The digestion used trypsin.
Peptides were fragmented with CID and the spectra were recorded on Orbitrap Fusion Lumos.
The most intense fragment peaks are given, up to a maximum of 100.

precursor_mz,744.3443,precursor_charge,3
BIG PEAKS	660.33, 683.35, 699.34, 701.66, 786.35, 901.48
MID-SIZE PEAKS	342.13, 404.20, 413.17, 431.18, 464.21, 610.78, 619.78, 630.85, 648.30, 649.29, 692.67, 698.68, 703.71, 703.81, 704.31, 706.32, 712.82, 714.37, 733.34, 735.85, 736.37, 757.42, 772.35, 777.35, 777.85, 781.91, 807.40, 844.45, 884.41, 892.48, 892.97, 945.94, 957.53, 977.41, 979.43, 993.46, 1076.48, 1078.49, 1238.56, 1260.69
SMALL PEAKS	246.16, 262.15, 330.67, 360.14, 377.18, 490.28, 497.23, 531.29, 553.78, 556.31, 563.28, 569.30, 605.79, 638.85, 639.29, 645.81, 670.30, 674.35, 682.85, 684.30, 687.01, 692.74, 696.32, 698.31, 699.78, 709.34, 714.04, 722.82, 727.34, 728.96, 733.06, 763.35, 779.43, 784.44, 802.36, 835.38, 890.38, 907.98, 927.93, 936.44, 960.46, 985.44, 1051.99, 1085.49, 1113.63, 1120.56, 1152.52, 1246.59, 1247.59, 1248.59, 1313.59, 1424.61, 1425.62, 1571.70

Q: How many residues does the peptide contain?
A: Number of residues: 21.

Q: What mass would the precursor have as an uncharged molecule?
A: That works out to 2230.011 Da: (m/z − 1.00728) × 3.

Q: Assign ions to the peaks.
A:
262.15  y2+ +SR
377.18  y3+ +N(+0.98)
464.21  y4+ +S
563.28  y5+ +V
660.33  y6+ +P
330.67  y6++
807.40  y7+ +F
404.20  y7++
936.44  y8+ +E
993.46  y9+ +G
497.23  y9++
553.78  y10++ +L
945.94  y17++
1051.99  y19++ +PD
701.66  y19+++
1238.56  b12+
619.78  b12++
648.30  b13++ +G
1424.61  b14+ +E
712.82  b14++
1571.70  b15+ +F
786.35  b15++
884.41  b17++ +PV
927.93  b18++ +S
985.44  b19++ +N(+0.98)
645.81  y12-H2O++
1078.49  y20-H2O++
610.78  b12-H2O++
639.29  b13-H2O++
703.81  b14-H2O++
704.31  b14-NH3++
777.35  b15-H2O++
431.18  internal DDSL
698.31  internal PRVDDD
777.85  b15-H2O++ M+1
1425.62  b14+ M+1

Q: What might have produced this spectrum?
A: GAPDPRVDDDSLGEFPVSN(+0.98)SR [very high, 99%]